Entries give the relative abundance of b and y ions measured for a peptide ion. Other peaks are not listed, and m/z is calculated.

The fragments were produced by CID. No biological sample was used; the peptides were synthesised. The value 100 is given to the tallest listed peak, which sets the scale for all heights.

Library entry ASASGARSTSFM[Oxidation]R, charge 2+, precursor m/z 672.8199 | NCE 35
mz:230.114 rel_int:2 label:b3
mz:301.156 rel_int:2 label:b7^2
mz:317.146 rel_int:11 label:b4
mz:322.154 rel_int:10 label:y2
mz:344.672 rel_int:1 label:b8^2
mz:372.671 rel_int:3 label:y6^2
mz:374.167 rel_int:8 label:b5
mz:395.196 rel_int:2 label:b9^2
mz:445.204 rel_int:14 label:b6
mz:469.223 rel_int:22 label:y3
mz:486.240 rel_int:9 label:y8^2
mz:512.246 rel_int:10 label:b11^2
mz:514.751 rel_int:23 label:y9^2
mz:556.255 rel_int:29 label:y4
mz:558.267 rel_int:19 label:y10^2
mz:585.764 rel_int:47 label:b12^2
mz:593.785 rel_int:35 label:y11^2
mz:601.305 rel_int:100 label:b7
mz:637.301 rel_int:12 label:y12^2
mz:657.302 rel_int:92 label:y5
mz:688.337 rel_int:19 label:b8
mz:744.334 rel_int:94 label:y6
mz:789.385 rel_int:55 label:b9
mz:876.417 rel_int:42 label:b10
mz:900.436 rel_int:1 label:y7
mz:971.473 rel_int:3 label:y8
mz:1023.485 rel_int:97 label:b11
mz:1028.494 rel_int:3 label:y9
mz:1115.526 rel_int:1 label:y10
mz:1170.521 rel_int:93 label:b12

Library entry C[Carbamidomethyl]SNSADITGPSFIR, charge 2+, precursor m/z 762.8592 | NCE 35
mz:248.070 rel_int:3 label:b2
mz:288.203 rel_int:6 label:y2
mz:362.113 rel_int:5 label:b3
mz:389.216 rel_int:1 label:y7^2
mz:435.271 rel_int:5 label:y3
mz:449.145 rel_int:5 label:b4
mz:503.272 rel_int:5 label:y9^2
mz:520.182 rel_int:7 label:b5
mz:522.303 rel_int:2 label:y4
mz:582.306 rel_int:2 label:y11^2
mz:619.356 rel_int:35 label:y5
mz:635.209 rel_int:14 label:b6
mz:639.328 rel_int:5 label:y12^2
mz:676.378 rel_int:88 label:y6
mz:682.844 rel_int:2 label:y13^2
mz:748.293 rel_int:21 label:b7
mz:777.425 rel_int:100 label:y7
mz:849.341 rel_int:21 label:b8
mz:890.509 rel_int:28 label:y8
mz:906.362 rel_int:9 label:b9
mz:1003.415 rel_int:1 label:b10
mz:1005.536 rel_int:51 label:y9
mz:1076.573 rel_int:19 label:y10
mz:1090.447 rel_int:2 label:b11
mz:1163.605 rel_int:13 label:y11
mz:1237.515 rel_int:2 label:b12
mz:1277.648 rel_int:11 label:y12
mz:1350.599 rel_int:6 label:b13
mz:1364.680 rel_int:1 label:y13

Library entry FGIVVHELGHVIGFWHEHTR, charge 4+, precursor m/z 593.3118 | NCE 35
mz:175.119 rel_int:1 label:y1
mz:181.428 rel_int:1 label:y4^3
mz:205.097 rel_int:4 label:b2
mz:207.116 rel_int:1 label:y3^2
mz:227.114 rel_int:4 label:y5^3
mz:276.167 rel_int:2 label:y2
mz:289.140 rel_int:1 label:y6^3
mz:318.181 rel_int:10 label:b3
mz:327.192 rel_int:1 label:b6^2
mz:338.163 rel_int:1 label:y7^3
mz:340.167 rel_int:4 label:y5^2
mz:357.170 rel_int:2 label:y8^3
mz:363.866 rel_int:1 label:b10^3
mz:413.226 rel_int:7 label:y3
mz:417.250 rel_int:8 label:b4
mz:433.207 rel_int:4 label:y6^2
mz:434.584 rel_int:3 label:b12^3
mz:448.255 rel_int:2 label:b8^2
mz:453.591 rel_int:3 label:b13^3
mz:473.574 rel_int:8 label:y11^3
mz:476.766 rel_int:6 label:b9^2
mz:492.581 rel_int:7 label:y12^3
mz:506.741 rel_int:6 label:y7^2
mz:516.318 rel_int:6 label:b5
mz:530.276 rel_int:14 label:y13^3
mz:535.252 rel_int:10 label:y8^2
mz:542.268 rel_int:47 label:y4
mz:545.296 rel_int:26 label:b10^2
mz:564.640 rel_int:2 label:b15^3
mz:610.326 rel_int:7 label:b16^3
mz:618.976 rel_int:58 label:y15^3
mz:641.328 rel_int:20 label:y10^2
mz:651.372 rel_int:4 label:b12^2
mz:653.341 rel_int:15 label:b17^3
mz:653.377 rel_int:15 label:b6
mz:679.327 rel_int:9 label:y5
mz:685.022 rel_int:100 label:y17^3
mz:709.857 rel_int:10 label:y11^2
mz:722.717 rel_int:35 label:y18^3
mz:738.368 rel_int:12 label:y12^2
mz:741.724 rel_int:56 label:y19^3
mz:753.417 rel_int:5 label:b14^2
mz:782.420 rel_int:5 label:b7
mz:794.910 rel_int:10 label:y13^2
mz:846.456 rel_int:5 label:b15^2
mz:859.432 rel_int:11 label:y14^2
mz:865.406 rel_int:2 label:y6
mz:895.504 rel_int:2 label:b8
mz:952.525 rel_int:2 label:b9
mz:977.495 rel_int:1 label:y16^2
mz:1012.475 rel_int:3 label:y7
mz:1069.496 rel_int:2 label:y8
mz:1089.584 rel_int:1 label:b10
mz:1098.561 rel_int:1 label:b19^2
mz:1182.580 rel_int:1 label:y9
mz:1188.652 rel_int:1 label:b11
mz:1301.736 rel_int:1 label:b12
mz:1475.729 rel_int:1 label:y12
mz:1505.826 rel_int:1 label:b14